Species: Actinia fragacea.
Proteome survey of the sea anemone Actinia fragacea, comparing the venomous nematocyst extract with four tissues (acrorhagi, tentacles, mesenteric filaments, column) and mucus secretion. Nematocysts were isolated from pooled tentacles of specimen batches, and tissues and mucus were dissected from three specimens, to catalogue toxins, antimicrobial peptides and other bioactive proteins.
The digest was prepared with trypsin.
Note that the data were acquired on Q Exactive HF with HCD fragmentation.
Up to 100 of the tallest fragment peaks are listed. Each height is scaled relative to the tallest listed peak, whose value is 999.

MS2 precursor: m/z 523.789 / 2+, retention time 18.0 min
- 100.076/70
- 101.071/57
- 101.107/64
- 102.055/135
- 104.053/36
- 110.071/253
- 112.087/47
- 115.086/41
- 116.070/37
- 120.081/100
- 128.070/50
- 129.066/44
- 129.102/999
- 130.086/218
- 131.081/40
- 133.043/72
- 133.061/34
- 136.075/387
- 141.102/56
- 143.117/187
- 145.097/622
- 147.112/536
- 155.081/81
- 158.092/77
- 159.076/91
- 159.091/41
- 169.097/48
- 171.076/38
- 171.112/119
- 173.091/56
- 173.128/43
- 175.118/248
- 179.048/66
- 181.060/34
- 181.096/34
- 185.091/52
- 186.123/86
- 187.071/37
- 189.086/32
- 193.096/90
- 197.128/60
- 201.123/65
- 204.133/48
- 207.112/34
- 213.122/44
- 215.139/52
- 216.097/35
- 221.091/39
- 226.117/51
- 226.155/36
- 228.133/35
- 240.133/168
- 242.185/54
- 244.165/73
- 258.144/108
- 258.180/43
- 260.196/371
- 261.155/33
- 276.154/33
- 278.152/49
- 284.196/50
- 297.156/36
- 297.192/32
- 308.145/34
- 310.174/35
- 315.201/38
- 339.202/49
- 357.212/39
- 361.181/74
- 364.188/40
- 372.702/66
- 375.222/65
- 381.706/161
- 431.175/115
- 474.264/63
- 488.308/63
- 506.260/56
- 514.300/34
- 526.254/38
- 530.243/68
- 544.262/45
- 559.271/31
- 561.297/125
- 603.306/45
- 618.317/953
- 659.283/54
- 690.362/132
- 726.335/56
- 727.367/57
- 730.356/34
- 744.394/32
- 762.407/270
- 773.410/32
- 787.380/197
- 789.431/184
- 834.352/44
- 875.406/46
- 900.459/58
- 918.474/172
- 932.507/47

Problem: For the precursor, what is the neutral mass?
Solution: From (m/z − 1.00728) × 2 we get 1045.563 Da.

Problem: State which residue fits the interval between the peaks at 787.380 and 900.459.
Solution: Difference 113.079, in line with leucine or isoleucine (L/I) (residue mass 113.084).

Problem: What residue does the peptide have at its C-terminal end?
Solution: K, that is, lysine.

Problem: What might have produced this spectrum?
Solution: KEVSDLDIK - 99%

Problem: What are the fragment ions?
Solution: [(147.112, "y1"), (260.196, "y2"), (375.222, "y3"), (488.308, "y4"), (690.362, "y6"), (789.431, "y7"), (918.474, "y8"), (258.144, "b2"), (357.212, "b3"), (559.271, "b5"), (787.380, "b7"), (900.459, "b8"), (129.102, "y1-H2O"), (130.086, "y1-NH3"), (242.185, "y2-H2O"), (240.133, "b2-H2O"), (339.202, "b3-H2O"), (101.107, "a1"), (431.175, "int. EVSD"), (102.055, "imm E")]

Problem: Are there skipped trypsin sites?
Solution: The number of missed sites is 1: after K1.